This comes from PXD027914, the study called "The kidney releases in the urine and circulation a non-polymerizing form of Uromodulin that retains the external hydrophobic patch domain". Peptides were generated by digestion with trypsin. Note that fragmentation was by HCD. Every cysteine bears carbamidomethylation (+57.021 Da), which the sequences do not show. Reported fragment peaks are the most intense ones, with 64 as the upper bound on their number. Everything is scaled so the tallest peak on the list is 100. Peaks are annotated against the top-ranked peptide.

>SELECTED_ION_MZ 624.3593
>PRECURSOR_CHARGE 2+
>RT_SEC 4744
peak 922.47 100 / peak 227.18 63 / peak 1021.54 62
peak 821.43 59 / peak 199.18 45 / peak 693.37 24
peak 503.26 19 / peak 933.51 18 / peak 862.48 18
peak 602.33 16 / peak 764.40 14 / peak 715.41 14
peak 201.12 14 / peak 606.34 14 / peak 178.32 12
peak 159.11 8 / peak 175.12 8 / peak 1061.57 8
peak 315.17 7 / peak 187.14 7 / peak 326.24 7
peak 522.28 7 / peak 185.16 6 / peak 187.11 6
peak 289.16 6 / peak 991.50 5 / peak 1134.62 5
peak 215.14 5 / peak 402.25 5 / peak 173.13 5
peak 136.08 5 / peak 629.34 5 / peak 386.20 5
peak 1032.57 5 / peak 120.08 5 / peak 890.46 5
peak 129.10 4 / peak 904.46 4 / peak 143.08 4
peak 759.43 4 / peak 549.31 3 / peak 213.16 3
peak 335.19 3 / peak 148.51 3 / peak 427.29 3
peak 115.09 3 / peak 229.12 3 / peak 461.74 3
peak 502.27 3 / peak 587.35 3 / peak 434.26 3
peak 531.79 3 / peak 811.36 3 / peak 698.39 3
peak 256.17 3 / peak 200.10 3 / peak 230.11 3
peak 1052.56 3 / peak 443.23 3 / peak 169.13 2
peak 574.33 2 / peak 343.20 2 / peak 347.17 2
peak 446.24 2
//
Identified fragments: {"175.12": "y1 +R", "289.16": "y3 +GG", "402.25": "y4 +I", "549.31": "y5 +F", "606.34": "y6 +G", "693.37": "y7 +S", "764.40": "y8 +A", "821.43": "y9 +G", "922.47": "y10 +T", "461.74": "y10^2", "1021.54": "y11 +V", "1134.62": "y12 +L", "227.18": "b2 +IL", "326.24": "b3 +V", "427.29": "b4 +T", "904.46": "y10-18", "502.27": "y11-18^2", "199.18": "a2", "173.13": "internal VT-28", "185.16": "internal LV-28", "201.12": "internal VT", "213.16": "internal LV", "230.11": "internal TGA", "120.08": "imm F"}
Peptide: ILVTGASGFIGGR
Confidence: secure, 99%
Modified residues: none | Molecular formula: C56H94N16O16 | Theoretical neutral mass: 1246.7034 Da | Mass error: +0.5 ppm | Backbone bonds with an ion: 11 of 12 | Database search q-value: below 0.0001 | Measured neutral mass: 1246.704 Da | Order taken from the database: none